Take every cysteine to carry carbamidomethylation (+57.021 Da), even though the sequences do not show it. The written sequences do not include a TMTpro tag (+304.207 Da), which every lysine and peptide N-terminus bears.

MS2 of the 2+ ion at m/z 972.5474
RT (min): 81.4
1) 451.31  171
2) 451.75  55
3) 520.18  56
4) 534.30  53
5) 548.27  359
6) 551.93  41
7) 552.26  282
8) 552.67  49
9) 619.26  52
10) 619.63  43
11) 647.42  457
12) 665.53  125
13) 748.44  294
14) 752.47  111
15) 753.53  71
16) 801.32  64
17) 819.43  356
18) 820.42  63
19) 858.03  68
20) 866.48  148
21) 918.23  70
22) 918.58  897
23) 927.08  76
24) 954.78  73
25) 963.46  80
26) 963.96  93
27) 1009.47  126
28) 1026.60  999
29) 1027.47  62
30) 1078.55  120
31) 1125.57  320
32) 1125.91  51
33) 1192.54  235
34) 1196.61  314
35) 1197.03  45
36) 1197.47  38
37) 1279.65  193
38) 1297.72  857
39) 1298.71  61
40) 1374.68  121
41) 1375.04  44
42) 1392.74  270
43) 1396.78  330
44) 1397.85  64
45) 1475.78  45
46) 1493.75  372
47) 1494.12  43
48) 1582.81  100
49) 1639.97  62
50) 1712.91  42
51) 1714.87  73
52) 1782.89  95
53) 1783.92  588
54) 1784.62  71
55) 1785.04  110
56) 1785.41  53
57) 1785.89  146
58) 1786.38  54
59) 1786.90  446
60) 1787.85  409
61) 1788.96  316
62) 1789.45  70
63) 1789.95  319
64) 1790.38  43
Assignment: GWVTAVCNSITK 99%
Formula: C74[13C]14H144N18[15N]4O24S; Calculated mass: 1943.0796 Da; Intensity explained: 68%; Source protein: Dipeptide-binding ABC transporter, periplasmic substrate-binding component (KY5_5211, A0A291QEU3); Position in protein: 395-406; Taxon: Streptomyces formicae; Neutral mass: 1943.080 Da
Fragment ions:
y1: 451.31
a2: 520.18
y2-H2O: 534.30
b2: 548.27
y2: 552.26
a3: 619.26
b3: 647.42
y3: 665.53
b4: 748.44
y4: 752.47
b5-H2O: 801.32
b5: 819.43
b5 isotope: 820.42
y5: 866.48
b6: 918.58
parent-H2O(2+): 963.46
y6-NH3: 1009.47
y6: 1026.60
y6 isotope: 1027.47
b7: 1078.55
y7: 1125.57
b8: 1192.54
y8: 1196.61
b9: 1279.65
y9: 1297.72
y9 isotope: 1298.71
b10-H2O: 1374.68
b10: 1392.74
y10: 1396.78
y10 isotope: 1397.85
b11-H2O: 1475.78
b11: 1493.75
y11: 1582.81

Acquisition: Origin (species): Streptomyces formicae. Proteins were digested with trypsin. The fragmentation method was CID, and the measurements were made on Orbitrap Eclipse. Expect fragment mass errors of up to 0.5 m/z.